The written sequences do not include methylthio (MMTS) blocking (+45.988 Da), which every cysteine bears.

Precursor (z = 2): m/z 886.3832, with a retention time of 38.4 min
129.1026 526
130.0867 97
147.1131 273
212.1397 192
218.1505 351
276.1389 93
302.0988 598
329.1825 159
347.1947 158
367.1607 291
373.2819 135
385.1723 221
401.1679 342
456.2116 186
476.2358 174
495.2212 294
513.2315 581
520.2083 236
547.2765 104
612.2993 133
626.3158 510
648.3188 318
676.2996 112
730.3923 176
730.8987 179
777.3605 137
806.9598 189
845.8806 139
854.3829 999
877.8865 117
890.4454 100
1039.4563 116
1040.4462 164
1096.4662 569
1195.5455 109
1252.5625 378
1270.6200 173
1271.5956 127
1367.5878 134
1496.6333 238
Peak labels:
- y1+, 147.1131
- y2+, 218.1505
- y3+, 347.1947
- y4+, 476.2358
- y5+, 547.2765
- y6+, 648.3188
- y7+, 777.3605
- y8+, 890.4454
- y9+, 1039.4563
- y10+, 1096.4662
- y11+, 1195.5455
- y12+, 1252.5625
- y13+, 1367.5878
- y14+, 1496.6333
- b2+, 276.1389
- b4+, 520.2083
- b6+, 676.2996
- y1-H2O+, 129.1026
- y1-NH3+, 130.0867
- y3-H2O+, 329.1825
- b2-CH4SO+, 212.1397
- b4-CH4SO+, 456.2116
- b5-CH4SO+, 513.2315
- b6-CH4SO+, 612.2993
- precursor-CH4SO++, 854.3829
- int(EDG), 302.0988
- int(EDGV), 401.1679
Ranking:
- KM[+15.9949]EDGVGCLETAEEAK (confidence 0.99)
Mods: oxidation on M2; Molecular formula: C70H118N18O29S3; Theoretical neutral mass: 1770.7474 Da; Precursor error: +2.5 ppm; Share of listed intensity explained: 73%; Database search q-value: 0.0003; From protein: Myosin-9 (Myh9, Q8VDD5); Residues: 1372-1387; Order not fixed by the main ion series: K1-M2

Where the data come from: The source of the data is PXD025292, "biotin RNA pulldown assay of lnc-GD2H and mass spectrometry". In terms of species, the sample is from Mus musculus. Sample details: strain: C2C12; material: myoblast cell protein extract; treatment: biotinylated lnc-GD2H RNA pulldown; extract: streptavidin RNA pulldown, excised gel band. The proteins had been digested by trypsin. Data acquired on Q Exactive.